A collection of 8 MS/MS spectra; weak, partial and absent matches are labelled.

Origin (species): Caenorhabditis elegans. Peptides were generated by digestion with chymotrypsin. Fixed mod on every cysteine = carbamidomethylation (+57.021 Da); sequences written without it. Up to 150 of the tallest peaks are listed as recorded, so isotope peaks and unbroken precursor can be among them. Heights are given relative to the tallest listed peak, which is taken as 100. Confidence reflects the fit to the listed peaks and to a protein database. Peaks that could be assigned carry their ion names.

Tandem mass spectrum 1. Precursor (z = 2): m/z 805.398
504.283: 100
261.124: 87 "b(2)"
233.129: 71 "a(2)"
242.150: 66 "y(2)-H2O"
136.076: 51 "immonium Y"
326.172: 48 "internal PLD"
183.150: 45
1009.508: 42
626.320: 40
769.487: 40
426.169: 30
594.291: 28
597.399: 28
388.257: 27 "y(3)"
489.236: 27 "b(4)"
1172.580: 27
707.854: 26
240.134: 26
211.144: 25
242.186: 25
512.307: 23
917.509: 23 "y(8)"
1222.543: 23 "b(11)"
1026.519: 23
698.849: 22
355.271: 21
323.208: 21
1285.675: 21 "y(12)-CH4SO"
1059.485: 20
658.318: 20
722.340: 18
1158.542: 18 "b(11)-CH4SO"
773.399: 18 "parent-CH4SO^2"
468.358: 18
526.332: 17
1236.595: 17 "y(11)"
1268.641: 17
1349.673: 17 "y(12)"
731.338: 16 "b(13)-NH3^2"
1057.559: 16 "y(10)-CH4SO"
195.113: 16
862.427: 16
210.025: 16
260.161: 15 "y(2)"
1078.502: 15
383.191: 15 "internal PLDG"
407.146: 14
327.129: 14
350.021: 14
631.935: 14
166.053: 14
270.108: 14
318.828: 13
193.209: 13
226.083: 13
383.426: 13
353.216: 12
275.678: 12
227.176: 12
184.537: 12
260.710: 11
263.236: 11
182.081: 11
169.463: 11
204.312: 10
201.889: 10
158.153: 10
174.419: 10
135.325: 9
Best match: YPLDGM(+15.99)GKDTQKQL
Chance of being right: 90%
Competing matches: none close
Formula: C69H112N18O24S
Calculated monoisotopic mass: 1608.7818 Da
Precursor neutral mass: 1608.781 Da

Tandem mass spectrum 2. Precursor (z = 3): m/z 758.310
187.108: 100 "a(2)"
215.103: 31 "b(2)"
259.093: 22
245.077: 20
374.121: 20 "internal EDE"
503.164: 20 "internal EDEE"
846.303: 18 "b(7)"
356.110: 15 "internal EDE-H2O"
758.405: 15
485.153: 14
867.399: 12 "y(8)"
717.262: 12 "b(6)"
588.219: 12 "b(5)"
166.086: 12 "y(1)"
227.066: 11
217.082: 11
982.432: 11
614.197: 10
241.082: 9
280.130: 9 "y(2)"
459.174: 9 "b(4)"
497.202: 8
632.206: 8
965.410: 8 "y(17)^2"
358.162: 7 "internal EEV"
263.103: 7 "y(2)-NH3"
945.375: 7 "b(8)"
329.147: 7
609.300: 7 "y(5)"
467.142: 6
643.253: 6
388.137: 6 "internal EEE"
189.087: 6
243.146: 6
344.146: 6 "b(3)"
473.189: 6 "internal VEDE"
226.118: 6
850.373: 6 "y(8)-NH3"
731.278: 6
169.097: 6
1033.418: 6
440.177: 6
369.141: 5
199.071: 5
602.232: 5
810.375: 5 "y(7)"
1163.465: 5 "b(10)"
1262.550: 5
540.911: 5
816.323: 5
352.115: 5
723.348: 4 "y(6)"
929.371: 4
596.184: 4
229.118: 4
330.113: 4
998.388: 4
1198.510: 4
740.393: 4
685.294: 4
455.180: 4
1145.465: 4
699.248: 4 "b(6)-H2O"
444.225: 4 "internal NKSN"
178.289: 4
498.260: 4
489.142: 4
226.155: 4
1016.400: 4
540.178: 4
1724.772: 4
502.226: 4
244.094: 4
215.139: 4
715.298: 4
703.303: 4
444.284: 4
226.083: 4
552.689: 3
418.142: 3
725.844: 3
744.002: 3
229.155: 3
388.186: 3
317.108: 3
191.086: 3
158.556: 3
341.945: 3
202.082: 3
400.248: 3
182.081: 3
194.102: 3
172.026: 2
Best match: DVEDEEEVMSENGSNKSNNF
Chance of being right: 99%
Competing matches: none close
Formula: C90H137N25O42S
Calculated monoisotopic mass: 2271.9074 Da
Precursor neutral mass: 2271.908 Da

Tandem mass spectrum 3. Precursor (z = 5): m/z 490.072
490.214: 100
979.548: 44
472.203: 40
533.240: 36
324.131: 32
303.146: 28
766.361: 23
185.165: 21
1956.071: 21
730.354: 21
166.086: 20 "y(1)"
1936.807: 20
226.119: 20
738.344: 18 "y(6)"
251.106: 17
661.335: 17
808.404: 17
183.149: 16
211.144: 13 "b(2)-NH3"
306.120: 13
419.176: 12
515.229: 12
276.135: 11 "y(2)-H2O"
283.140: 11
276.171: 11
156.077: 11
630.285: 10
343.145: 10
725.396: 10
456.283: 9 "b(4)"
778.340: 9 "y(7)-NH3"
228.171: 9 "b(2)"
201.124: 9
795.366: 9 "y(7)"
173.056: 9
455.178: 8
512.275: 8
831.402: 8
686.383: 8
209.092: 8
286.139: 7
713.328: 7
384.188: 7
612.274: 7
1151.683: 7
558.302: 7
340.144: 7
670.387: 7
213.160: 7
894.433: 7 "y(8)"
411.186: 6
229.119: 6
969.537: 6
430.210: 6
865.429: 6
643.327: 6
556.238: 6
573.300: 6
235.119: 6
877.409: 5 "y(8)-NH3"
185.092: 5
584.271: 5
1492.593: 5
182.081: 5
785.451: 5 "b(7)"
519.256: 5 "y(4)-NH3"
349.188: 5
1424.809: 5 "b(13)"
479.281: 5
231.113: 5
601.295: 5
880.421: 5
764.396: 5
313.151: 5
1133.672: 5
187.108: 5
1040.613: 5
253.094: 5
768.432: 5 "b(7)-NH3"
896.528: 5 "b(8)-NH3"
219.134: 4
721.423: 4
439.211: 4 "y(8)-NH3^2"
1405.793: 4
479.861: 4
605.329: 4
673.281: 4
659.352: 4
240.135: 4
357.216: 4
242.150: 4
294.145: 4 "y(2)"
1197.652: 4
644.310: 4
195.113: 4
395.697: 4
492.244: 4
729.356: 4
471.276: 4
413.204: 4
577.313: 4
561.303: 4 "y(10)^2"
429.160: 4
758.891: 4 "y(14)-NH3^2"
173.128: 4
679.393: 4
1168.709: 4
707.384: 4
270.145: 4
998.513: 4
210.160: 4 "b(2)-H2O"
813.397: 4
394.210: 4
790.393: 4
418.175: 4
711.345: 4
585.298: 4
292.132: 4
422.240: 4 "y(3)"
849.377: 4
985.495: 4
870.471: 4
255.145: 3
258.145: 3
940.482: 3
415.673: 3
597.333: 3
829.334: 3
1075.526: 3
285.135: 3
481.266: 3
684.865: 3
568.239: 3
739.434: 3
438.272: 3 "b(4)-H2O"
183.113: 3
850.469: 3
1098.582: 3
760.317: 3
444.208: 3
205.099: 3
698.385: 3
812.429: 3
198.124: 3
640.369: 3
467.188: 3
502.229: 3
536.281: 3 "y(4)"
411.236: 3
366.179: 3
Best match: KVIDKSNKPSVEVKVGSDNKQF
Chance of being right: 90%
Competing matches: none close
Formula: C107H180N30O35
Calculated monoisotopic mass: 2445.3227 Da
Precursor neutral mass: 2445.324 Da

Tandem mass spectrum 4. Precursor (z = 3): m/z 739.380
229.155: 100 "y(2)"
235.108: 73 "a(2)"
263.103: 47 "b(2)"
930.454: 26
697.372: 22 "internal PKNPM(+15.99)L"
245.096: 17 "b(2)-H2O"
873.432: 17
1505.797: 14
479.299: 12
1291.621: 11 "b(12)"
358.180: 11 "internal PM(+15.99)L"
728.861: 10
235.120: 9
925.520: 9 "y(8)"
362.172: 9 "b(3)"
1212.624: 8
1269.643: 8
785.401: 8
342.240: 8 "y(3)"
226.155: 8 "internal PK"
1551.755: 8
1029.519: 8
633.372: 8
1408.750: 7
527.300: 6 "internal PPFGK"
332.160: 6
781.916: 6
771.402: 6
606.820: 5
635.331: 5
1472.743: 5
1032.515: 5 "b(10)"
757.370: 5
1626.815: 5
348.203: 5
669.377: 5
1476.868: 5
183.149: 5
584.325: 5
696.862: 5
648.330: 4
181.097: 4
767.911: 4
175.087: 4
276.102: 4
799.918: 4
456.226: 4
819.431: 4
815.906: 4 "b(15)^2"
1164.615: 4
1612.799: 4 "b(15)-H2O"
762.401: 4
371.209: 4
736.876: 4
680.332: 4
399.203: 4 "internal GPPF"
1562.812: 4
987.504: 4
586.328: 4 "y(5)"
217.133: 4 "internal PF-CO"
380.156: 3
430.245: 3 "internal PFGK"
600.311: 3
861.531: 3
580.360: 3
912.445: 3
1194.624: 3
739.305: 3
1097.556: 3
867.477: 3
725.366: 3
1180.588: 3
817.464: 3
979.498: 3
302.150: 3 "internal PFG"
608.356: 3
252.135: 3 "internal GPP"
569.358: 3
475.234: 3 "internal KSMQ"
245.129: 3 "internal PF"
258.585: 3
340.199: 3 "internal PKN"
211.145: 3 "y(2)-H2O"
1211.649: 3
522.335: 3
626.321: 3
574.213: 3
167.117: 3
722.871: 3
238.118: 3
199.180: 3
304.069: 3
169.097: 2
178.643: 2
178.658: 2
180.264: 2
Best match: DFVGPPFGKSMQPKNPM(+15.99)LPL
Chance of being right: 90%
Competing matches: none close
Formula: C102H158N24O27S2
Calculated monoisotopic mass: 2215.1170 Da
Precursor neutral mass: 2215.118 Da

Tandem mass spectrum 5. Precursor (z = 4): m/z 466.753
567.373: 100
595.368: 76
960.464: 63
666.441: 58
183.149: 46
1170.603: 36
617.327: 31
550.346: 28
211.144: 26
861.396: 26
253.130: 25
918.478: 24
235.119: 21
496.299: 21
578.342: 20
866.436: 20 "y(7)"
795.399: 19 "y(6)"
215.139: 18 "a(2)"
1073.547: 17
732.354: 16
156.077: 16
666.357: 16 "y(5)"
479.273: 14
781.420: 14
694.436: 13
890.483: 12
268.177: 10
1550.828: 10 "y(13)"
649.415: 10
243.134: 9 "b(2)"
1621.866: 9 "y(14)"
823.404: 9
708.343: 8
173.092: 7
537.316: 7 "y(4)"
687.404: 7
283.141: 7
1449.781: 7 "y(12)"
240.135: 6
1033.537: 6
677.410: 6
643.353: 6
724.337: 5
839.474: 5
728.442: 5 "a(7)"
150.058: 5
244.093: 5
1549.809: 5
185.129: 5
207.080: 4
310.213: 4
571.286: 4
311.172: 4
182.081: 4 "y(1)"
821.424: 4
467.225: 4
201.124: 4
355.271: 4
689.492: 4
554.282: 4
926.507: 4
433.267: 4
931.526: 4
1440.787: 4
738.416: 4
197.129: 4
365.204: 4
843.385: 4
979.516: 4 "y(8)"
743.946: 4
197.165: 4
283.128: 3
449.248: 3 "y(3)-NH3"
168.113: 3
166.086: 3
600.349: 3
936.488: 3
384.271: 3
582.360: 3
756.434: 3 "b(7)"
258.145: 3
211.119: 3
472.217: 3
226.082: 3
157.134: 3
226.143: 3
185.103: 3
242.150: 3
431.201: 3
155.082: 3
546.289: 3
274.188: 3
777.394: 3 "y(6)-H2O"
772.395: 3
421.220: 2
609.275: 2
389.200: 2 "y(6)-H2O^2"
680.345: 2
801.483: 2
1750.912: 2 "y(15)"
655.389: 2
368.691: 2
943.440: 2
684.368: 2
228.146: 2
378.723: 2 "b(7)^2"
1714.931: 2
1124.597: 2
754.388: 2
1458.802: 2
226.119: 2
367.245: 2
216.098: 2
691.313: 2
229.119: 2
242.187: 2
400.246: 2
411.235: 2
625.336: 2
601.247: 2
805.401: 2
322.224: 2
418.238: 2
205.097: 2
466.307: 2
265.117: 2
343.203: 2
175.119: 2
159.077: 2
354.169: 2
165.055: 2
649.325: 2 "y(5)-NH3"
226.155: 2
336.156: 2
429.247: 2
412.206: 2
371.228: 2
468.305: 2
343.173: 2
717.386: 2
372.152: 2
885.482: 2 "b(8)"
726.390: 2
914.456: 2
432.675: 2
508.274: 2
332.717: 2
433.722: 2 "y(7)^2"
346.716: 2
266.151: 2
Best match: LEATGRKEIAEEARKY
Chance of being right: 90%
Competing matches: none close
Formula: C80H134N24O27
Calculated monoisotopic mass: 1862.9850 Da
Precursor neutral mass: 1862.983 Da

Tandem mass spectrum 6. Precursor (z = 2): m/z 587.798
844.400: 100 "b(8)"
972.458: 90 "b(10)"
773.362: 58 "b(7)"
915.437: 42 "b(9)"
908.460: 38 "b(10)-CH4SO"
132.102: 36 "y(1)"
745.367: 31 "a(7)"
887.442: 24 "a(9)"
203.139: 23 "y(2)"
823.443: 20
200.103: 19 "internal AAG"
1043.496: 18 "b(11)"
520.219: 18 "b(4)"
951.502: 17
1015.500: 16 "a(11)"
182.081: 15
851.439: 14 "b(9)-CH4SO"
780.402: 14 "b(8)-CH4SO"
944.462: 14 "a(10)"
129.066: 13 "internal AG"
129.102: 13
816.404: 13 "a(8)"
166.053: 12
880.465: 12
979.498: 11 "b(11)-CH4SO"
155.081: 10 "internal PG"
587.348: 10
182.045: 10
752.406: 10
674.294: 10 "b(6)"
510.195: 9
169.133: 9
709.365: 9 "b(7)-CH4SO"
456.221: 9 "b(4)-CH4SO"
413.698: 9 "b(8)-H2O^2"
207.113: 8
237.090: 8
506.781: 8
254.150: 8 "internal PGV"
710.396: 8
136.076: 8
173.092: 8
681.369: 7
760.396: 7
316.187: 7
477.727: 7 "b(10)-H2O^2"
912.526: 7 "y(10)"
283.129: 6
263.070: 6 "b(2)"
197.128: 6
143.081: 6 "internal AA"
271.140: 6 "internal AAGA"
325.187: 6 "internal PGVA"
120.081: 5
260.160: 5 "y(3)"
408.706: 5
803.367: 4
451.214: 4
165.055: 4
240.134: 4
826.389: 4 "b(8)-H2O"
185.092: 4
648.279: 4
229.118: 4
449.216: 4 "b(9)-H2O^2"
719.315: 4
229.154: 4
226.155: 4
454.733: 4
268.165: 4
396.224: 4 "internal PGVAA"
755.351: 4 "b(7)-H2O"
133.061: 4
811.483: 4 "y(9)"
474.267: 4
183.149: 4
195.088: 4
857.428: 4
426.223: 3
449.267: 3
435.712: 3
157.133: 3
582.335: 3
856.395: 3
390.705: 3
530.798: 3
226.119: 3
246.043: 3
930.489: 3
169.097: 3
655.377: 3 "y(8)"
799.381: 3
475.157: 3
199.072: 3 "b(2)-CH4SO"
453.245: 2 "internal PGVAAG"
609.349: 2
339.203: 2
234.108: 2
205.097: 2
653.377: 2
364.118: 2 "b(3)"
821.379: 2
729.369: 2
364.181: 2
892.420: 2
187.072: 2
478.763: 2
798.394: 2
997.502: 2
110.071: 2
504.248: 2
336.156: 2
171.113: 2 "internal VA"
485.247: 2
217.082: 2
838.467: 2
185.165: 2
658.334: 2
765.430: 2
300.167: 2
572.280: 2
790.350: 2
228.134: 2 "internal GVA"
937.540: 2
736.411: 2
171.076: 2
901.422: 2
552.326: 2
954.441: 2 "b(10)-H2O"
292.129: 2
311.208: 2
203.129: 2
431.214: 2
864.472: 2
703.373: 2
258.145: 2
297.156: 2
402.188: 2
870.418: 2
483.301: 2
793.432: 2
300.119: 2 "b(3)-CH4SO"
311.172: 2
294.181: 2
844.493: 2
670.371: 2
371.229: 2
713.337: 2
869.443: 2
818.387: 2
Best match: DM(+15.99)TRPGVAAGAL
Chance of being right: 99%
Competing matches: none close
Formula: C48H83N15O17S
Calculated monoisotopic mass: 1173.5812 Da
Precursor neutral mass: 1173.581 Da

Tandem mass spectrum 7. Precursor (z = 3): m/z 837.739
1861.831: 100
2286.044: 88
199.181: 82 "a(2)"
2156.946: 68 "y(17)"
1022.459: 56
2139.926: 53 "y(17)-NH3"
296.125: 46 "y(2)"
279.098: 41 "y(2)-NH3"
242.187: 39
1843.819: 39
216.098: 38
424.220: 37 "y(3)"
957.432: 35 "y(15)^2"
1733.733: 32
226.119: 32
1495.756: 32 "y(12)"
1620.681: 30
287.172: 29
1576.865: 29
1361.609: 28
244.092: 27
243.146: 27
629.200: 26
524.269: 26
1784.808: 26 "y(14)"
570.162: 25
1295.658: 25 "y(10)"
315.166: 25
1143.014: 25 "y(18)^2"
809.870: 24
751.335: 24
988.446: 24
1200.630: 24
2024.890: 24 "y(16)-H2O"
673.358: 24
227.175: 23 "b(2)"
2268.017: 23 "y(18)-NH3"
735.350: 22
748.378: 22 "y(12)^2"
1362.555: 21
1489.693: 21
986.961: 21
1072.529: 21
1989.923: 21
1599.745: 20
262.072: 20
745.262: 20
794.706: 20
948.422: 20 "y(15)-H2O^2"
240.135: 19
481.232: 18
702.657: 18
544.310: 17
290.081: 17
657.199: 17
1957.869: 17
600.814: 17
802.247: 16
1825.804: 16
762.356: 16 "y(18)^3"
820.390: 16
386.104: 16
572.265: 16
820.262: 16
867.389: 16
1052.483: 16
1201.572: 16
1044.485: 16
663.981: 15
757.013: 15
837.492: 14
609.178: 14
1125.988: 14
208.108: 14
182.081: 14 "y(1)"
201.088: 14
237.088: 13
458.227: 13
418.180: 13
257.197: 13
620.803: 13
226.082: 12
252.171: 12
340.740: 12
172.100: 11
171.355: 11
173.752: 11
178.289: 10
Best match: LLKNEECEAEEERLSEKKNY
Chance of being right: 90%
Competing matches: none close
Formula: C105H171N29O40S
Calculated monoisotopic mass: 2510.1959 Da
Precursor neutral mass: 2510.195 Da

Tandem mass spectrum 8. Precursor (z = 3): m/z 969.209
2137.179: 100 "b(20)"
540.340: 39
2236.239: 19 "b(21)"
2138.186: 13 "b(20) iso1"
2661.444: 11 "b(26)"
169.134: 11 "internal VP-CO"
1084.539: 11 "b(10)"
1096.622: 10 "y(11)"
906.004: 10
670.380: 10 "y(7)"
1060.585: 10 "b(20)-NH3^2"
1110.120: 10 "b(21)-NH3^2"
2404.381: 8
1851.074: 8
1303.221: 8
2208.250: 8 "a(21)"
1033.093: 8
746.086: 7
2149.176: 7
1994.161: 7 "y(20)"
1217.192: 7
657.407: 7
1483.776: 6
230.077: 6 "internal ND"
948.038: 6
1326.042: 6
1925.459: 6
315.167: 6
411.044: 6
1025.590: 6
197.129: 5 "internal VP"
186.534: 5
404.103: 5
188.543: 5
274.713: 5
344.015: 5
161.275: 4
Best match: GNDKVIREGDIVKRTGAIVDVPVGDGLL
Chance of being right: 60%
Competing matches: another sequence or form - 40%
Precursor neutral mass: 2904.605 Da